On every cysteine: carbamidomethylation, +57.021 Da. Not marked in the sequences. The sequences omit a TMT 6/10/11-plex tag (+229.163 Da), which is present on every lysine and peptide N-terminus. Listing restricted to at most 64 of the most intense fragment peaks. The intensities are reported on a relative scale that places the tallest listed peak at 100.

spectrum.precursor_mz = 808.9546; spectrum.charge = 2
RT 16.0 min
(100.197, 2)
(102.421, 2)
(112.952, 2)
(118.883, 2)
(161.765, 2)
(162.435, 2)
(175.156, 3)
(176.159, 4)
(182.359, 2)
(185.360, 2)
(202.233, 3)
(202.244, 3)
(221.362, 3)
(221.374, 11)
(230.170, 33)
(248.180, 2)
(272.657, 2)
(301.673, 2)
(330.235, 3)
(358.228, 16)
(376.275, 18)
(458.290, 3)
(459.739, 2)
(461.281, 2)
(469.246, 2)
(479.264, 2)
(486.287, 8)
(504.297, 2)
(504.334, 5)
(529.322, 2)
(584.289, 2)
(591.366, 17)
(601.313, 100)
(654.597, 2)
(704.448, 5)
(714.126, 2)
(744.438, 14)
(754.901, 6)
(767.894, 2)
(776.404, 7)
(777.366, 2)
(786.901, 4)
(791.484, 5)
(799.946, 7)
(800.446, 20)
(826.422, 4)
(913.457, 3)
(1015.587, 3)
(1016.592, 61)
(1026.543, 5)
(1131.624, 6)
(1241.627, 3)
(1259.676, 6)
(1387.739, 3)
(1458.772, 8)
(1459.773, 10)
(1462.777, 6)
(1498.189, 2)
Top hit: QQDPQSISQK (firm)
Mods: only the fixed ones; Elemental formula: C63[13C]8H119N17[15N]2O23; Precursor error: +0.7 ppm; Explained intensity: 72%; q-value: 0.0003; Precursor neutral mass: 1615.895 Da
Assigned peaks: y1+ 376.28, y2+ 504.33, y3+ 591.37, y4+ 704.45, y5+ 791.48, y7+ 1016.59, y8+ 1131.62, y9+ 1259.68, b1+ 358.23, b2+ 486.29, b3+ 601.31, b5+ 826.42, b6+ 913.46, b7+ 1026.54, b9+ 1241.63, b3-NH3+ 584.29, a1+ 330.24, a2+ 458.29, precursor-H2O++ 799.95, precursor-NH3++ 800.45, whole tag 230.17

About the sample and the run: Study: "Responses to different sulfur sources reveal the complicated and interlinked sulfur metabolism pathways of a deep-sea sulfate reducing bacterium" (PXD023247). Material from Oceanidesulfovibrio marinus was analysed. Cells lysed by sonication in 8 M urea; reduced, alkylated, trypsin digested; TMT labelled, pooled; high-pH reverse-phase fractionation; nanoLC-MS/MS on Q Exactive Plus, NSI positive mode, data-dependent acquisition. Sample details: run type: fraction series; strain: CS1; material: cells. Enzymatic digestion was performed using trypsin. Instrument = Q Exactive Plus; fragmentation = HCD.